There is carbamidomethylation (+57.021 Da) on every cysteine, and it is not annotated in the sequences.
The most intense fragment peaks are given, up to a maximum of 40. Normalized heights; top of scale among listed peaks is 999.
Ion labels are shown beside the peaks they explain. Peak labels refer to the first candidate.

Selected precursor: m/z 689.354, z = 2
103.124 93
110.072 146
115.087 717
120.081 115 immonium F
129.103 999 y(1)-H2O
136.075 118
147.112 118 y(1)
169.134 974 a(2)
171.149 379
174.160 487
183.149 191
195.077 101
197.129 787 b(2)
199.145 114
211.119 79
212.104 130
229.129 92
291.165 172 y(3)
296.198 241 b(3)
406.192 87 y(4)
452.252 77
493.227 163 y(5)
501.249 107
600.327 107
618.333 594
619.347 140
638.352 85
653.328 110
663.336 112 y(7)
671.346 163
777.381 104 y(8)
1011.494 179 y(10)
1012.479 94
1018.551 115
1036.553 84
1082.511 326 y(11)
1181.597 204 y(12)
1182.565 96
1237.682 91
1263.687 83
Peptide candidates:
1. PVVASFNGLSDGSK (high)
Molecular formula: C60H96N16O21 | Bond coverage: 9 of 13 | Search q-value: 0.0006 | Source protein: Microtubule-associated protein 1B (Map1b, P15205) | Protein positions: 1171-1184 | Organism: Rattus norvegicus | Neutral mass: 1376.693 Da | Order not fixed by the main ion series: P1-V2, S5-F6, G8-L9, G12-S13

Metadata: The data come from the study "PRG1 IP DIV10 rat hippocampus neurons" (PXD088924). The sample is from Rattus norvegicus. Recorded for this sample: material: primary hippocampal neurons, immunoprecipitate; time: 10 days in vitro. Proteins were digested with trypsin. Source instrument: Q Exactive HF-X. Note that fragments of known charge are reported as if singly charged.